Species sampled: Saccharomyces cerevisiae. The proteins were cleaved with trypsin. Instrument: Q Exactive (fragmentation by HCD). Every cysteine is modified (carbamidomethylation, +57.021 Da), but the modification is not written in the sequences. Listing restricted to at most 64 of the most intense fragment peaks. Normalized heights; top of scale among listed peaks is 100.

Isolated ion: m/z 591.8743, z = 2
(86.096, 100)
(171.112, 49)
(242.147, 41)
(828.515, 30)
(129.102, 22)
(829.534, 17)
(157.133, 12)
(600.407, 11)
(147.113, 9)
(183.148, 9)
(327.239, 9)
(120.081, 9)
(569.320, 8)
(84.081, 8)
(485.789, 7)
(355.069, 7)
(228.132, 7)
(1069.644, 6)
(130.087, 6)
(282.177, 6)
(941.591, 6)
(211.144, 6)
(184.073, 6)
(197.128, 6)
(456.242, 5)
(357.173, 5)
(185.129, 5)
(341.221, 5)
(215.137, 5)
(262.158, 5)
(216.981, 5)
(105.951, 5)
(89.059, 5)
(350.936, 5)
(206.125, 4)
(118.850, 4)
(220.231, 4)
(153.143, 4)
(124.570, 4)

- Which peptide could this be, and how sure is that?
  1. LGAIDIVQLLK (confident)

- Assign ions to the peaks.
  - 84.081: imm(K-NH3)
- 86.096: imm(L/I)
- 129.102: y1-H2O
- 130.087: y1-NH3
- 147.113: y1
- 157.133: int AI-CO
- 171.112: b2
- 185.129: int AI
- 228.132: int VQ
- 242.147: b3
- 357.173: int GAID
- 456.242: int DIVQ
- 600.407: y5
- 828.515: y7
- 941.591: y8
- 1069.644: y10

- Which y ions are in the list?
  y1, y5, y7, y8 and y10.

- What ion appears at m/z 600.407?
  m/z 600.407 represents y5, namely the last 5 residues (VQLLK), charge 1+.

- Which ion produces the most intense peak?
  m/z 86.096 is labelled imm(L/I), which refers to the immonium ion of leucine or isoleucine.